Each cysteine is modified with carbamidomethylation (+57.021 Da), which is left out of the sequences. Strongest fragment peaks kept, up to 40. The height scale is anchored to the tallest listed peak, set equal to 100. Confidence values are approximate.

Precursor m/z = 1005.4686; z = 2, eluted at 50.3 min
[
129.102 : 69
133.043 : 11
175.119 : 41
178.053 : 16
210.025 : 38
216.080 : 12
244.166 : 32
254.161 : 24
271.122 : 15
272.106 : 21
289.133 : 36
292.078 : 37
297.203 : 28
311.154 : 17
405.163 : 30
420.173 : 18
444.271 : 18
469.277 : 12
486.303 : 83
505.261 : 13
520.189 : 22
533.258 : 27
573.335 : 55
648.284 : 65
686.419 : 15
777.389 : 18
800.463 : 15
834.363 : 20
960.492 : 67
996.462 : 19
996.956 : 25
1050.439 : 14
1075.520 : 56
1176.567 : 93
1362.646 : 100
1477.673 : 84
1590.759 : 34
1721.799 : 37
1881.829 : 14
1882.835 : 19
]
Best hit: KCMLDWTDCNLSPTLR (99%)
Mods: only the fixed ones | Measured neutral mass: 2008.923 Da | Order not shown by the fragments: P13-L15
Identified fragments:
[
129.102 : 69 "unassigned"
133.043 : 11 "immonium C(cam)"
175.119 : 41 "y1"
178.053 : 16 "unassigned"
210.025 : 38 "unassigned"
216.080 : 12 "unassigned"
244.166 : 32 "unassigned"
254.161 : 24 "unassigned"
271.122 : 15 "b2-H2O"
272.106 : 21 "b2-NH3"
289.133 : 36 "b2"
292.078 : 37 "int(CM)"
297.203 : 28 "unassigned"
311.154 : 17 "unassigned"
405.163 : 30 "int(CML)"
420.173 : 18 "b3"
444.271 : 18 "unassigned"
469.277 : 12 "y4-NH3"
486.303 : 83 "y4"
505.261 : 13 "a4"
520.189 : 22 "int(CMLD)"
533.258 : 27 "b4"
573.335 : 55 "y5"
648.284 : 65 "b5"
686.419 : 15 "y6"
777.389 : 18 "unassigned"
800.463 : 15 "y7"
834.363 : 20 "b6"
960.492 : 67 "y8"
996.462 : 19 "p-H2O 2+"
996.956 : 25 "p-NH3 2+"
1050.439 : 14 "b8"
1075.520 : 56 "y9"
1176.567 : 93 "y10"
1362.646 : 100 "y11"
1477.673 : 84 "y12"
1590.759 : 34 "y13"
1721.799 : 37 "y14"
1881.829 : 14 "y15"
1882.835 : 19 "y15 isotope"
]

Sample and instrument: Organism(s): Homo sapiens. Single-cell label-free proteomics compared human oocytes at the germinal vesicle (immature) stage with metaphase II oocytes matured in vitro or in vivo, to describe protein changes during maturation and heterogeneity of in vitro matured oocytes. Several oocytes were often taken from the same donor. Sample details: material: oocyte (single cell); time: metaphase II; treatment: in vivo maturation. Digestion protease: trypsin. The instrument was Q Exactive HF, and the fragmentation method was HCD.